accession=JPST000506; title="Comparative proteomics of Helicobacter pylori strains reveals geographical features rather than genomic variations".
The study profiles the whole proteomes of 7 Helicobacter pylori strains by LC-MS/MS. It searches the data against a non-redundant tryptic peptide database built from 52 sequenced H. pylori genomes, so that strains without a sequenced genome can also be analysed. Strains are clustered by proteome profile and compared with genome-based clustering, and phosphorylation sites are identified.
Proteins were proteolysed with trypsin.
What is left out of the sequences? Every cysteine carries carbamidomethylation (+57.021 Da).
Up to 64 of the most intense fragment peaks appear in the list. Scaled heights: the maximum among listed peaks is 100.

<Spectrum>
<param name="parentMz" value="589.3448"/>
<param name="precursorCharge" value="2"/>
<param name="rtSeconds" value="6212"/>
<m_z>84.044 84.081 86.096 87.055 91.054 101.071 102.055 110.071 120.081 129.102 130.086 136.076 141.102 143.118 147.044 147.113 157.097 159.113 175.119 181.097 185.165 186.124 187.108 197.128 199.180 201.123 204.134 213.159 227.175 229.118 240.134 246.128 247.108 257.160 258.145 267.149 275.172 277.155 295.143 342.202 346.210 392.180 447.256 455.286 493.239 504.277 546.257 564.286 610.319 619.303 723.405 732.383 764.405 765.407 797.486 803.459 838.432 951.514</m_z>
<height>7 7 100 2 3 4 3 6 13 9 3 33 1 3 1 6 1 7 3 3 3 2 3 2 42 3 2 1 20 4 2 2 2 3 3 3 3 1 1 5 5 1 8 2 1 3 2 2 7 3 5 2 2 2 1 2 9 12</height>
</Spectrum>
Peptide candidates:
1. LLLDLYTAQK (prob. 99%)
Elemental formula: C55H92N12O16
Calculated mass: 1176.6754 Da
Error: -0.3 ppm
Share of listed intensity explained: 77%
Backbone bonds with an ion: 8 of 9
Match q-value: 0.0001
Measured neutral mass: 1176.675 Da
Order not shown by the fragments: none
Annotated peaks:
y1: 147.113
y2: 275.172
y3: 346.210
y4: 447.256
y5: 610.319
y6: 723.405
y7: 838.432
y8: 951.514
b2: 227.175
b4: 455.286
y1-H2O: 129.102
y1-NH3: 130.086
y2-H2O: 257.160
y2-NH3: 258.145
a2: 199.180
int(LD-CO): 201.123
int(LD): 229.118
int(LY): 277.155
int(LLD): 342.202
int(DLY): 392.180
immonium Q-NH3: 84.044
immonium K-NH3: 84.081
immonium L/I: 86.096
immonium Q: 101.071
immonium Y: 136.076